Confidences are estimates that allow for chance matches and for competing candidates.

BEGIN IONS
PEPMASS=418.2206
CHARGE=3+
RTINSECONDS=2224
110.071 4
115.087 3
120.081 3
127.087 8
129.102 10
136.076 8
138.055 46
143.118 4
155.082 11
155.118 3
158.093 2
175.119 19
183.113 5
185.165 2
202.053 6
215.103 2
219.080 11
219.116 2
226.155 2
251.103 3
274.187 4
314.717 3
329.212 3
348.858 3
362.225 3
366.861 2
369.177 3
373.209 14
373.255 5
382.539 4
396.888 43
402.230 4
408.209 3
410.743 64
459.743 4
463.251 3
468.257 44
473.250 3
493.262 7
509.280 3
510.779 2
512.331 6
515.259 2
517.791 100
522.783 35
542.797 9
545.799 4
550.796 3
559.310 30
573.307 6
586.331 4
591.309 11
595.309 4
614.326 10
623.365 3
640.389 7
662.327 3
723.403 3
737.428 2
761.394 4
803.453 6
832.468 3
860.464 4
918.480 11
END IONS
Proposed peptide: AM[+15.9949]VDYQRVVR
Assignment confidence: 99%
Chemical formula: C53H89N17O16S; Error: +0.5 ppm; Share of listed intensity explained: 62%; Backbone bonds with an ion: 8 of 9; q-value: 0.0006; Protein match: S-adenosylmethionine synthase isoform type-1 (MAT1A, Q00266); Location: 75-84; Protein's organism: Homo sapiens; Neutral mass: 1251.640 Da; Stretches of unproven order: Q6-R7
Explained peaks: y1 175.12, y2 274.19, y3 373.26, y5²⁺ 329.21, y6²⁺ 410.74, y7²⁺ 468.26, y8²⁺ 517.79, y9²⁺ 591.31, b2 219.08, y1-NH3 158.09, y4-NH3 512.33, y5-NH3 640.39, y6-NH3 803.45, y6-NH3²⁺ 402.23, y7-NH3 918.48, y7-NH3²⁺ 459.74, y8-NH3²⁺ 509.28, y9-CH4SO²⁺ 559.31, b2-CH4SO 155.08, b4-CH4SO 369.18, precursor-CH4SO³⁺ 396.89, internal VD 215.10, immonium Y 136.08

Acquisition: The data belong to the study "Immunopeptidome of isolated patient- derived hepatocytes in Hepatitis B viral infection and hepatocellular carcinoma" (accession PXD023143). The sample was prepared from Homo sapiens. Experimental condition: extract: HLA-I bound peptides (immunoprecipitation). Prep note: protease digestion skipped. The instrument in this experiment was Orbitrap Fusion Lumos; ions were fragmented by HCD.